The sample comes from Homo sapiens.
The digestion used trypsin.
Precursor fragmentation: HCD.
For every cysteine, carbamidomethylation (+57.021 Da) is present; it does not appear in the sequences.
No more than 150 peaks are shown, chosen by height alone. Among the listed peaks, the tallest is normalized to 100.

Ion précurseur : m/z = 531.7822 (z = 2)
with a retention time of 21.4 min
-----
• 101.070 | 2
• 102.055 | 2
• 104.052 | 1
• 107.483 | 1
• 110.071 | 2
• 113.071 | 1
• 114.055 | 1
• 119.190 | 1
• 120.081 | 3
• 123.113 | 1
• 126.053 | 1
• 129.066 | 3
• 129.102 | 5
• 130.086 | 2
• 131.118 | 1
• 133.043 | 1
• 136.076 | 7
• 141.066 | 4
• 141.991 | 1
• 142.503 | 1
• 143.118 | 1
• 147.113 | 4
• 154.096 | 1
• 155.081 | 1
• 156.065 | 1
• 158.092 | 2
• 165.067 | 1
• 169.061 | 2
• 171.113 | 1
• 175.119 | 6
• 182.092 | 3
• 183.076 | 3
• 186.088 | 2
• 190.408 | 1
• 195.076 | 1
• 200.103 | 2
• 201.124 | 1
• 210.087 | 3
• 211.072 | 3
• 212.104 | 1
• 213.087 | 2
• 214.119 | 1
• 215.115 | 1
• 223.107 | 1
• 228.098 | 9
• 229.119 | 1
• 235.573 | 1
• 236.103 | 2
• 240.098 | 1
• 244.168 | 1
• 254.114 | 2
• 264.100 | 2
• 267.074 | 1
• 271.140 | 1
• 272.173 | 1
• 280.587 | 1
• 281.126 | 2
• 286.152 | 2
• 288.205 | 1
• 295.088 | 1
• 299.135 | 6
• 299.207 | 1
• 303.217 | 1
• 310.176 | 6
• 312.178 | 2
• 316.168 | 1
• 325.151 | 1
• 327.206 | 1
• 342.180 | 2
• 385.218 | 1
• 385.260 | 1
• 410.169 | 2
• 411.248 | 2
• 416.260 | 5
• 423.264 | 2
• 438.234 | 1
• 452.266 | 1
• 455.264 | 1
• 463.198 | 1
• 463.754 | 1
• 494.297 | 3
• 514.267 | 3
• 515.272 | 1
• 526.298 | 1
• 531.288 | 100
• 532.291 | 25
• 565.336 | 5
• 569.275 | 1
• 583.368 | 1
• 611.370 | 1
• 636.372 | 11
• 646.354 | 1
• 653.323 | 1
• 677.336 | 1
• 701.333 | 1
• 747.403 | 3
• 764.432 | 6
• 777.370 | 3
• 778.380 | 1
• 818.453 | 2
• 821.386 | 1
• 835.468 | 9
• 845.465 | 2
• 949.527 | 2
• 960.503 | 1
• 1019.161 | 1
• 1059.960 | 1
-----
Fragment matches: 147.113 = y1, 310.176 = y2, 423.264 = y3, 494.297 = y4, 565.336 = y5, 636.372 = y6, 764.432 = y7, 835.468 = y8, 114.055 = b1, 228.098 = b2, 299.135 = b3, 569.275 = b6, 129.102 = y1-H2O, 130.086 = y1-NH3, 747.403 = y7-NH3, 210.087 = b2-H2O, 211.072 = b2-NH3, 281.126 = b3-H2O, 410.169 = b4-NH3, 200.103 = a2, 271.140 = a3, 158.092 = int NA-CO, 186.088 = int NA, 214.119 = int AAA, 342.180 = int AQAA, 101.070 = imm Q, 136.076 = imm Y
Putative IDs:
1. [Acetyl]-ANAQAAALYK - almost certain
Modifications: acetylation on the N-terminus
Theoretical neutral mass: 1061.5506 Da
Mass error: -0.7 ppm
Source protein: Macrophage-capping protein (CAPG, P40121)
Residues: 244-253
Taxon: Homo sapiens
Measured neutral mass: 1061.550 Da
Stretches of unproven order: none